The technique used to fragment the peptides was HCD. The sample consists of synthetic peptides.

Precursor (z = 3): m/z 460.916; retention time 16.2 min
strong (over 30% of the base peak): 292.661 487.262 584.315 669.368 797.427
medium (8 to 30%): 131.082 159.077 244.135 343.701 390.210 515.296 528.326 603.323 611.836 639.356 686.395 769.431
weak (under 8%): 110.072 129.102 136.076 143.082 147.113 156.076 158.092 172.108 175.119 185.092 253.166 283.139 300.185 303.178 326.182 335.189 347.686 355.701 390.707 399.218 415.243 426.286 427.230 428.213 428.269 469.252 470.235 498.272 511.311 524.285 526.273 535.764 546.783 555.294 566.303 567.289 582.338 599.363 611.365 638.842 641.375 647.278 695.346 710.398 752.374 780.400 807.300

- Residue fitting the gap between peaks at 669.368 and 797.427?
  A difference of 128.059 is observed; it matches glutamine (Q), residue mass 128.059.

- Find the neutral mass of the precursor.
  1379.726 Da, from (m/z − 1.00728) × 3.

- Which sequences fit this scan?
  #1 SALRSPGQPPSAGR - 99%

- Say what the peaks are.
  487.262 (y5), 584.315 (y6), 292.661 (y6^2), 797.427 (b8), 669.368 (b7), 131.082 (a2), 769.431 (a8), 244.135 (y5^2), 390.210 (y4), 159.077 (b2), 611.836 (y12^2), 603.323 (y12-NH3^2), 515.296 (b5), 567.289 (y6-NH3), 175.119 (y1), 399.218 (b8^2), 641.375 (a7), 470.235 (y5-NH3), 555.294 (y11^2), 566.303 (y6-H2O), 303.178 (y3), 469.252 (y5-H2O), 335.189 (b7^2), 498.272 (b5-NH3), 638.842 (y13-NH3^2), 695.346 (y7-NH3), 546.783 (y11-NH3^2), 780.400 (b8-NH3), 283.139 (int PGQ), 752.374 (y8-NH3), 390.707 (b8-NH3^2), 347.686 (y7-H2O^2), 185.092 (int SP), 158.092 (y1-NH3), 326.182 (b7-H2O^2)

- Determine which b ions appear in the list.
  b2, b5, b7 and b8.